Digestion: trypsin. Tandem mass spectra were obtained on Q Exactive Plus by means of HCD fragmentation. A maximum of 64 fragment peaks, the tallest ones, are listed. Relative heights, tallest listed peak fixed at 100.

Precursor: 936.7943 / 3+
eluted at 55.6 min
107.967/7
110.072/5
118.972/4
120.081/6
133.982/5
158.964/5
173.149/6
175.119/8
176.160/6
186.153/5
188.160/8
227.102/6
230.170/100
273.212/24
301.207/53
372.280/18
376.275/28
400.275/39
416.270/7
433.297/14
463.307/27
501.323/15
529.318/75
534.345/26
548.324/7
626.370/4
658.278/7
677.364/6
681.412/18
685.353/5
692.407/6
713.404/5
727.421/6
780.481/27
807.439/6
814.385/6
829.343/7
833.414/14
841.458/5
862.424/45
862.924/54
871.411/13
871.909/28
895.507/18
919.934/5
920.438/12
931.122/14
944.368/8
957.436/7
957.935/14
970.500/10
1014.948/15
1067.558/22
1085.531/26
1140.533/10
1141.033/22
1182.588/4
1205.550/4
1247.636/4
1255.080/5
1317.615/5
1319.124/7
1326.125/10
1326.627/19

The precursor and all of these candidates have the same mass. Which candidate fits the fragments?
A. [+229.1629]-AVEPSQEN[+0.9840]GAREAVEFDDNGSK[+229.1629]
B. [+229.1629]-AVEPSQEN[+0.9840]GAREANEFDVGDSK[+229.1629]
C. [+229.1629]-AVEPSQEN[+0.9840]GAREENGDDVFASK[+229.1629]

[+229.1629]-AVEPSQEN[+0.9840]GAREENGDDVFASK[+229.1629], candidate C. Per candidate, the matched b and y ions number 14 for A, 14 for B and 23 for C.

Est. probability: 99%
Ions assigned: 120.08: Imm-F, 227.10: EP internal, 230.17: cleaved tag, 273.21: a1, 301.21: b1, 372.28: a2, 376.28: y1, 400.28: b2, 463.31: y2, 501.32: a3, 529.32: b3, 534.35: y3, 626.37: b4, 681.41: y4, 685.35: b11^2, 713.40: b5, 780.48: y5, 814.39: b13^2, 841.46: b6, 862.42: y14^2, 862.92: y14^2+i, 871.41: b14^2, 895.51: y6, 919.93: y15^2, 920.44: y15^2+i, 931.12: prec-NH3^3, 957.44: b16^2, 957.94: b16^2+i, 970.50: b7, 1014.95: b17^2, 1067.56: y8, 1085.53: b8, 1140.53: y19^2, 1141.03: y19^2+i